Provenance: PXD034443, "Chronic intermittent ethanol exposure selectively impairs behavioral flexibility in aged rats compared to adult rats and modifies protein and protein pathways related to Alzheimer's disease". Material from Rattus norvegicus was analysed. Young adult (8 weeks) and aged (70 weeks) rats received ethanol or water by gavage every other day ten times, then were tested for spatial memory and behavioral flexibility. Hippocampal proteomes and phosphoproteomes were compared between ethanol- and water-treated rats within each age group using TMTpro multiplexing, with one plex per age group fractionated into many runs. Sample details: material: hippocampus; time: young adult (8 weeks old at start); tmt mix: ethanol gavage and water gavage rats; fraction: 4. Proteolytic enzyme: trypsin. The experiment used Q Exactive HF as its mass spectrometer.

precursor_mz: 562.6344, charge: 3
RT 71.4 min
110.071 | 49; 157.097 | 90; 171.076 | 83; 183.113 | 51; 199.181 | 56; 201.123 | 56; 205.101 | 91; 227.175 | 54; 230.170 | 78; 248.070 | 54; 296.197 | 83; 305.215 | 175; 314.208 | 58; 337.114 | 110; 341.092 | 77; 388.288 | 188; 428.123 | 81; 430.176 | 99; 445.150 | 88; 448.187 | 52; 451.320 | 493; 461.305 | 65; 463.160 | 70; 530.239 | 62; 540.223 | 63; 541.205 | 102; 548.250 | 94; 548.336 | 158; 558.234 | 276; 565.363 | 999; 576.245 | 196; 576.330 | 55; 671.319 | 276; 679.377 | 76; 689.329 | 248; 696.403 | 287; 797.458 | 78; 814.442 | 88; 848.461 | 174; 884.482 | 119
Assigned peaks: y1+ at 451.320, y2+ at 565.363, y3+ at 696.403, y4+ at 797.458, y5+ at 884.482, b4+ at 463.160, b5+ at 576.245, b6+ at 689.329, y2-NH3+ at 548.336, y3-NH3+ at 679.377, b4-H2O+ at 445.150, b5-H2O+ at 558.234, b6-H2O+ at 671.319, a5+ at 548.250, internal SI-H2O at 183.113, internal IL-CO at 199.181, internal SI at 201.123, internal IL at 227.175, internal SC[Carbamidomethyl] at 248.070, internal SIL-H2O at 296.197, internal SIL at 314.208, internal SC[Carbamidomethyl]SI at 448.187, cleaved tag at 305.215
Best match: QSC[Carbamidomethyl]SILISTMNK[TMTpro]
Confidence: confident, 99%
Lower-ranked matches: none found
Modified residues: carbamidomethylation on C3 and a TMTpro tag on K12; Theoretical neutral mass: 1684.8813 Da; Mass error: +0.1 ppm; Bonds covered: 8 of 11; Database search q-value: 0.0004; Precursor neutral mass: 1684.881 Da; Order not fixed by the main ion series: Q1-S4